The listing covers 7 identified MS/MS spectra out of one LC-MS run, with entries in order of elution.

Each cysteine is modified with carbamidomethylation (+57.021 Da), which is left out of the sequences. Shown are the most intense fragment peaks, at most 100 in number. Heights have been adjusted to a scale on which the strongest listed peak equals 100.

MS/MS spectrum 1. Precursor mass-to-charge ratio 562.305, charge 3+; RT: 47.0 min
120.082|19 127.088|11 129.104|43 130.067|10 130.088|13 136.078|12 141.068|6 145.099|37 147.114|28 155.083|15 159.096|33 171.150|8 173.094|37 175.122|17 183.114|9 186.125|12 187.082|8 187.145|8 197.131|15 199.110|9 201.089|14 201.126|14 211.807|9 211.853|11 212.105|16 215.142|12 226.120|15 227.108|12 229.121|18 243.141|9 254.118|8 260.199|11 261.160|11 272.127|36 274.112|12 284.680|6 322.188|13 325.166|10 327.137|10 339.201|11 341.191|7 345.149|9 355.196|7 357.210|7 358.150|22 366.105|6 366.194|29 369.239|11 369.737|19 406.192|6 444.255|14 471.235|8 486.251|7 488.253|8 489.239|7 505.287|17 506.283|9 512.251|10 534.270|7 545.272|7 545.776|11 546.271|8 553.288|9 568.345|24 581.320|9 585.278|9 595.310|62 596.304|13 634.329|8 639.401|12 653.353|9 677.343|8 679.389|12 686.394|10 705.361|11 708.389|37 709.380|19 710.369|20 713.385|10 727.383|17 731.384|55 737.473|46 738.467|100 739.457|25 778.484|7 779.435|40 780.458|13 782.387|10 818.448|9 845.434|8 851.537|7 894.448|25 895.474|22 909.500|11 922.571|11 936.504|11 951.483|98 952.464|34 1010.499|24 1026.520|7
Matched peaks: y1+ +K 147.11, y2+ +N 261.16, y4+ +ML 505.29, y5+ +E 634.33, y6+ +P 731.38, y6++ 366.19, y7+ +N 845.43, b6+ 727.38, y1-H2O+ 129.10, y1-NH3+ 130.09, y4-NH3+ 488.25, y6-H2O+ 713.39, b5-NH3+ 581.32, b6-H2O+ 709.38, b6-NH3+ 710.37, b6-H2O++ 355.20, b8-H2O+ 936.50
Shortlist:
1) QLKPMEINPEMLNK: high, 90%
Mods: none
Order not fixed by the main ion series: Q1-E6, M11-L12

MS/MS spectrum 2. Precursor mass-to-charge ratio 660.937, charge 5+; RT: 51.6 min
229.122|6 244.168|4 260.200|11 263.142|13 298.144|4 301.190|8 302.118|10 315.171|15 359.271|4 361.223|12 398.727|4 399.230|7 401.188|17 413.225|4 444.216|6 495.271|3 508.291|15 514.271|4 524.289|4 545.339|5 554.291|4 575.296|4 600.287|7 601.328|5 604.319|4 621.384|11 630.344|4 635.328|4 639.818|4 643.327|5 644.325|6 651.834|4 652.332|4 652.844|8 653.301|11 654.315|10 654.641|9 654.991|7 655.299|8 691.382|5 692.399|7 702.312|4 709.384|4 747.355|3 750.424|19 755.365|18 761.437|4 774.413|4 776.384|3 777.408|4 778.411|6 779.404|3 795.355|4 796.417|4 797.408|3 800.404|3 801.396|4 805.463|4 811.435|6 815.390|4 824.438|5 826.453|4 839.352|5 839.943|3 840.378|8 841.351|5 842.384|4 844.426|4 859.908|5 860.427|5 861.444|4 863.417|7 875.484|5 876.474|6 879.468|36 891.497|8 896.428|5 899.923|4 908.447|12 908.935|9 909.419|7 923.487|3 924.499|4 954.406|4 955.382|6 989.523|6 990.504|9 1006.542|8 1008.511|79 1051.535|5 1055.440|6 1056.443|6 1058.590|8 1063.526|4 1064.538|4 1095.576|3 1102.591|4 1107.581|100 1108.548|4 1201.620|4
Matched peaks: y4+ 524.29, y6+ +HL 774.41, y8+ +SQ 989.52, y8++ 495.27, y9+ +I 1102.59, y10++ +V 601.33, y12++ +SE 709.38, y14++ +SS 796.42, y15++ +S 839.94, b10++ 575.30, b14++ 755.37, b23+++ 800.40, b12-H2O++ 653.30
Shortlist:
1) GNHVIRDEEVSSADISSSSEVISQHLVSYR: high, 90%
Mods: none
Order not fixed by the main ion series: G1-V10, S11-D14, S19-E20, H25-L26, V27-R30

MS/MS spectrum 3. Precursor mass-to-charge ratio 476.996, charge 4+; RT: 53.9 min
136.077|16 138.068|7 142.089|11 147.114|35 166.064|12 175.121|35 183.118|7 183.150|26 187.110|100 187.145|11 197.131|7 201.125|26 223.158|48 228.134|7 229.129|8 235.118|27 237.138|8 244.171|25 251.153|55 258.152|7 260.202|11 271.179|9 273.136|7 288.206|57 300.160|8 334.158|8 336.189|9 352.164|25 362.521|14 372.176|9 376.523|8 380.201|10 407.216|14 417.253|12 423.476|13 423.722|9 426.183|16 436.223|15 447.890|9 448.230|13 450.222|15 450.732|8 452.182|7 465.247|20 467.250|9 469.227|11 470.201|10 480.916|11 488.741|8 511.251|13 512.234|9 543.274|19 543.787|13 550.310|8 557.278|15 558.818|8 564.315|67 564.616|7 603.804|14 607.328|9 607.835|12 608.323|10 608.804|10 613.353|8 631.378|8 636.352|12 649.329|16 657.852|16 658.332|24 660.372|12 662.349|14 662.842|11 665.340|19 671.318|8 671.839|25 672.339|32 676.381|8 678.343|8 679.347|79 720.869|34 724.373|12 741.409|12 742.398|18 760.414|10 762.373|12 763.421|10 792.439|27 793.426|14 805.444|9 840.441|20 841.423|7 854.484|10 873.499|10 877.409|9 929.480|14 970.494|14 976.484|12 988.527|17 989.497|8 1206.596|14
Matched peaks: y1+ +R 175.12, y2+ +I 288.21, y3+ +E 417.25, y4+ +F 564.32, y5+ +D 679.35, y6+ +I 792.44, y7+ +H 929.48, y9+ +NY 1206.60, y9++ 603.80, y10++ +H 672.34, y11++ +P 720.87, y11+++ 480.92, b3+ +DVH 352.16, b4+ +L 465.25, b8+ 976.48, b8++ 488.74, b9++ +H 557.28, b11++ +ID 671.32, b11+++ 447.89, y2-NH3+ 271.18, b3-H2O+ 334.16, a2+ 187.11, int PHNY 512.23, int PHNYHI 762.37, immonium Y 136.08
Shortlist:
1) DVHLPHNYHIDFEIR: very high, 99%
Mods: none
Order not fixed by the main ion series: D1-H3, N7-Y8

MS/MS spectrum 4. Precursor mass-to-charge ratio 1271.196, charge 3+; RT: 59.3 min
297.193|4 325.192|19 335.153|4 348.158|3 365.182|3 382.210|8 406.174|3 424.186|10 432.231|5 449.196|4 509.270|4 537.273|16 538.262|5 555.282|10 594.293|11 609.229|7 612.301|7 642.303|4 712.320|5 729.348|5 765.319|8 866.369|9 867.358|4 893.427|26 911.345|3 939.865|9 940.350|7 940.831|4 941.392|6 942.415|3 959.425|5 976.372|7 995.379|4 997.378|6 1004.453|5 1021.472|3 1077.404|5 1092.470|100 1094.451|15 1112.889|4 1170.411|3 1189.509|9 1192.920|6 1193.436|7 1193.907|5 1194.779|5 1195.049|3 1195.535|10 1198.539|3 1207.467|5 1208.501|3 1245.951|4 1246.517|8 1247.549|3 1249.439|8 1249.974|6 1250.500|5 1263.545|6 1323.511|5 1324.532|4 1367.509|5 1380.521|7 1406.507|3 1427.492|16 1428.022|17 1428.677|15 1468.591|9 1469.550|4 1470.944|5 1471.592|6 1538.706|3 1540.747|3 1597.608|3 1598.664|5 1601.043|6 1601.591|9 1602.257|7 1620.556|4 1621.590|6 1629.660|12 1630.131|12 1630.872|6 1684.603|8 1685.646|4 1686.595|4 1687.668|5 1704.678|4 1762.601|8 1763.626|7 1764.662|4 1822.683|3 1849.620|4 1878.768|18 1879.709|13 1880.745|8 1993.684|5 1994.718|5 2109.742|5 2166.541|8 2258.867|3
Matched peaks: y2+ +CR 335.15, y3+ +N 449.20, y4+ +C 609.23, y6+ +GV 765.32, y7+ +T 866.37, y9+ +PE 1092.47, y10+ +D 1207.47, y11+ +C 1367.51, y13+ +ET 1597.61, y14+ +S 1684.60, y15++ +H 911.35, y16++ +G 939.87, y29++ 1685.65, b5+ 555.28, b6+ +G 612.30, b13+ 1428.68, b4-H2O+ 424.19, b5-H2O+ 537.27, b6-H2O+ 594.29, b9-NH3+ 942.42, b11-H2O+ 1198.54, int PYS 348.16, int PNLG 382.21
Shortlist:
1) ETPNLGPYSPCVLCACNGHSETCDPETGVCNCR: very high, 99%
Mods: only the fixed ones
Order not fixed by the main ion series: E1-N4, P7-L13, C14-N17, E21-T22, P25-E26, G28-V29, C32-R33

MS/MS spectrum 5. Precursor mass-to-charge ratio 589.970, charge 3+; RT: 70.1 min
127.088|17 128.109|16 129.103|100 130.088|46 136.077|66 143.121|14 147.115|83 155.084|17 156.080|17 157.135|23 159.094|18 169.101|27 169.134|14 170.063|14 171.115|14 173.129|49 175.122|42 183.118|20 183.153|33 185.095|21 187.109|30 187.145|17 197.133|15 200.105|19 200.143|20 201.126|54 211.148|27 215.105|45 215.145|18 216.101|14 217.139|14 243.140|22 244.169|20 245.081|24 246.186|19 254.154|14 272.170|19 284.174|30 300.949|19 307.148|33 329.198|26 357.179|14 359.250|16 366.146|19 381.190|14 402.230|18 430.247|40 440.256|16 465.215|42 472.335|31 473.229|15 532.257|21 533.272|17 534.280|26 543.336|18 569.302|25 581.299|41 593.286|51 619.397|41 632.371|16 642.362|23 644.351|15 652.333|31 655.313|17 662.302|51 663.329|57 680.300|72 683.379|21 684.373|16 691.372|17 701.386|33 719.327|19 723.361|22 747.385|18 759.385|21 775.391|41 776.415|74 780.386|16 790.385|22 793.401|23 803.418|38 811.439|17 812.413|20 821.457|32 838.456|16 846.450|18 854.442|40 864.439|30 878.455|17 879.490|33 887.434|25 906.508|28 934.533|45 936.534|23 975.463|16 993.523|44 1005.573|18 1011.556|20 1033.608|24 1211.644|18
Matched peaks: y1+ +K 147.12, y2+ +C 307.15, y4+ +NL 534.28, y6+ +LE 776.42, b3+ +(ac)-ADH 366.15, b4+ +V 465.22, b7+ +QSL 793.40, b8+ +A 864.44, y1-H2O+ 129.10, y1-NH3+ 130.09, y6-NH3+ 759.39, y7-NH3+ 887.43, b6-H2O+ 662.30, b7-H2O+ 775.39, b9-NH3+ 975.46
Shortlist:
1) (ac)-ADHVQSLAQLENLCK: high, 90%
Mods: acetylation on the N-terminus
Order not fixed by the main ion series: A1-H3, Q5-L7, L10-E11, N12-L13

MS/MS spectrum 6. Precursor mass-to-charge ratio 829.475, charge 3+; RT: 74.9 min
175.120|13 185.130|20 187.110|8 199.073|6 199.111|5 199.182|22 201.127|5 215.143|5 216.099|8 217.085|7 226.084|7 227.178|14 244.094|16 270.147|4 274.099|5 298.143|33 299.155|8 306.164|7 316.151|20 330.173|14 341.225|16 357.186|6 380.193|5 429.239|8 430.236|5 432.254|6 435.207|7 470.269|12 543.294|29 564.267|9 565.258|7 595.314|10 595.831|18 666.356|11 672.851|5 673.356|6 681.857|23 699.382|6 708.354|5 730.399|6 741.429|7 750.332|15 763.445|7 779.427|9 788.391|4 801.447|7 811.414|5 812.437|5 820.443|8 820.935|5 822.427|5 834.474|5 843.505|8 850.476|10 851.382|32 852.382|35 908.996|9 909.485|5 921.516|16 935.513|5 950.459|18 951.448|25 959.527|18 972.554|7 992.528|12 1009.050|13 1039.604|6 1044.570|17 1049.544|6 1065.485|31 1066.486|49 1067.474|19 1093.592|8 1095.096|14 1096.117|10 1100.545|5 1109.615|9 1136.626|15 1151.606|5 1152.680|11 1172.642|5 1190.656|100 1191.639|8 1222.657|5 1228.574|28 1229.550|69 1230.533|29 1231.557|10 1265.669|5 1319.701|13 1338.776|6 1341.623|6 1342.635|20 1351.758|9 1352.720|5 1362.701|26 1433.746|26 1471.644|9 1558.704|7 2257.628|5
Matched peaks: y1+ +R 175.12, y8+ 843.51, y9+ +E 972.55, y10+ +H 1109.62, y14++ 801.45, y16++ +SQ 909.00, y17++ +T 959.53, y18++ +V 1009.05, y19++ +A 1044.57, y20++ +T 1095.10, y20+++ 730.40, b2+ +AL 185.13
Shortlist:
1) ALLTAVTSQHIEIHEGTVLQAVR: high, 90%
Mods: none
Order not fixed by the main ion series: A1-L2, S8-Q9, H10-I13, G16-V22

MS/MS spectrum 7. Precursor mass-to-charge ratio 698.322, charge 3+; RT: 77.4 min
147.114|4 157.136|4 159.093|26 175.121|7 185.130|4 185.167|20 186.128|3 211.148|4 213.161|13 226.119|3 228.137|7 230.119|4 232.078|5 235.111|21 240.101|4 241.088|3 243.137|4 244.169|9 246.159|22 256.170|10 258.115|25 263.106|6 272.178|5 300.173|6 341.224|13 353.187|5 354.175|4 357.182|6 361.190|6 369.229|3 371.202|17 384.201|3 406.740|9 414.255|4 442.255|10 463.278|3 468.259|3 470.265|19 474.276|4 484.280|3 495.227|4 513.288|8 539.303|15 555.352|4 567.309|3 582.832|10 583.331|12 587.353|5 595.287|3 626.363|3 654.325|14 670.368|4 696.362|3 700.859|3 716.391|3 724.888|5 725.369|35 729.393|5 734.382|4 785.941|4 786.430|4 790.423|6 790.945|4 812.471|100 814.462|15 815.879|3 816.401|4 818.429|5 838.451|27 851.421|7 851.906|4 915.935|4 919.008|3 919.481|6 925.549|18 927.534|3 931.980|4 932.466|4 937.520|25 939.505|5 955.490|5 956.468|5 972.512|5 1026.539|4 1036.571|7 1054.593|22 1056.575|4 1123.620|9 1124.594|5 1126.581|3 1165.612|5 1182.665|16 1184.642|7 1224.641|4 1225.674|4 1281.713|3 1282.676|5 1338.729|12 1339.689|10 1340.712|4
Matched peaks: y1+ +R 175.12, y6+ 818.43, y7+ +H 955.49, y8+ +A 1026.54, y11++ +TCL 700.86, y13++ +DD 815.88, y15++ +EA 915.94, b2+ +DF 263.11, a2+ 235.11, immonium W 159.09
Shortlist:
1) DFEADDTCLAHCWVVVR: high, 90%
Mods: only the fixed ones
Order not fixed by the main ion series: D1-F2, E3-A4, T7-L9, C12-V16
Looks chimeric with: IVQELPQLLDAR/2 at m/z 697.91, with b2+ 213.16, y2+ 246.16, b3+ 341.22, b4+ 470.27, y5+ 587.35, y7+ 812.47, y8+ 925.55, y9+ 1054.59, y10+ 1182.67

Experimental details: The specimen is from Homo sapiens. Digestion of the proteins employed trypsin. MS2 spectra: HCD, acquired on Q Exactive.